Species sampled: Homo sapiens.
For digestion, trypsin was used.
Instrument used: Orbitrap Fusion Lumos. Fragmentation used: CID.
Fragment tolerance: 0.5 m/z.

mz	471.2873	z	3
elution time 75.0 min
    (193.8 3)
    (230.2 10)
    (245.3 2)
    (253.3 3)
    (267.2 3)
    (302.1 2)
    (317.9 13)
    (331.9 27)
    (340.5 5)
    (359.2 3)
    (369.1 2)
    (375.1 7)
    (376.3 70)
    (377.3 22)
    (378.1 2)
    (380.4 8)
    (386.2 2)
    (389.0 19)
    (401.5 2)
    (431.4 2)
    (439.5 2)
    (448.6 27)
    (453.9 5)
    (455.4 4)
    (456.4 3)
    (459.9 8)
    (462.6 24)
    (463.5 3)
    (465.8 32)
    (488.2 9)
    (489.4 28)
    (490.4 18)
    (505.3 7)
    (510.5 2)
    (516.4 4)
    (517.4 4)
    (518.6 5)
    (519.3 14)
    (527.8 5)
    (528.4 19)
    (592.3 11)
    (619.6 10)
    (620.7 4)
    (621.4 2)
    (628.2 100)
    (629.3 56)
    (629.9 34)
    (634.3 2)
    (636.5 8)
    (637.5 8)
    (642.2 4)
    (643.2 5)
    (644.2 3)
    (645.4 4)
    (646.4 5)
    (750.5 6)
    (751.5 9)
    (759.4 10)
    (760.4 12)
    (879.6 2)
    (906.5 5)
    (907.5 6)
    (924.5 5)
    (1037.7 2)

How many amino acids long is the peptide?
7 residues.

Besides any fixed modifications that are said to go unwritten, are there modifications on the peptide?
Yes. On the peptide: a TMT 6/10/11-plex tag on the N-terminus and a TMT 6/10/11-plex tag on K7.

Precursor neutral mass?
The neutral mass is 1410.840 Da, from (m/z − 1.00728) × 3.

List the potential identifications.
[TMT6plex]-RFENFIK[TMT6plex] - 99%

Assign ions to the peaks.
* 376.3 = y1
* 489.4 = y2
* 636.5 = y3
* 750.5 = y4
* 879.6 = y5
* 386.2 = b1
* 193.8 = b1^2
* 267.2 = b2^2
* 331.9 = b3^2
* 389.0 = b4^2
* 462.6 = b5^2
* 516.4 = b2-NH3
* 645.4 = b3-NH3
* 759.4 = b4-NH3
* 377.3 = y1 13C

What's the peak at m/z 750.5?
Peak at m/z 750.5, assigned y4: the last 4 residues (NFIK), charge 1+.

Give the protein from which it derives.
Mitochondrial ribonuclease P catalytic subunit (PRORP, O15091), residues 393 to 399.